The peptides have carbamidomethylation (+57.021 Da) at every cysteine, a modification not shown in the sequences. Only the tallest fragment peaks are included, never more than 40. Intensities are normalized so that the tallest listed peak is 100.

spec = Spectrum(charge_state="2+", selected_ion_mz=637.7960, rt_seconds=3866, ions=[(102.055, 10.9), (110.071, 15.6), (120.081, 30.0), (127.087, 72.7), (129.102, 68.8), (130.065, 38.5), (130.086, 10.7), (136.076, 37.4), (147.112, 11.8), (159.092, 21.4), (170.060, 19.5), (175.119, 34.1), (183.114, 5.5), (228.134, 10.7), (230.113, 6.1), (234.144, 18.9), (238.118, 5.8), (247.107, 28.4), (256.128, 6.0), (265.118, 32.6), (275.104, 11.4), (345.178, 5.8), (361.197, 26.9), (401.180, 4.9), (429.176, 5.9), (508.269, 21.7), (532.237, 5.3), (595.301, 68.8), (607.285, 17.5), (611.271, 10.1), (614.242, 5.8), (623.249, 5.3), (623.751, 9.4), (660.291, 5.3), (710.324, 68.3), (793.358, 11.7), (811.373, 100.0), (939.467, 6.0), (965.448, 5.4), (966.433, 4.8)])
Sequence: [Carbamyl]-EYKTDSFWR
Confidence: 99%
Mods: carbamylation on the N-terminus
Calculated mass: 1273.5728 Da
Share of listed intensity explained: 50%
Protein match: Phospholipase B-like 1 (PLBD1, Q6P4A8)
Species: Homo sapiens
Stretches of unproven order: E1-Y2
Marked peaks:
811.373	y6
595.301	y4
710.324	y5
136.076	imm(Y)
175.119	y1
120.081	imm(F)
361.197	y2
508.269	y3
159.092	imm(W)
793.358	y6-H2O
102.055	imm(E)
939.467	y7
345.178	internal KTD

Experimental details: Sample from Homo sapiens. The peptides result from digestion with trypsin. Ions fragmented via HCD.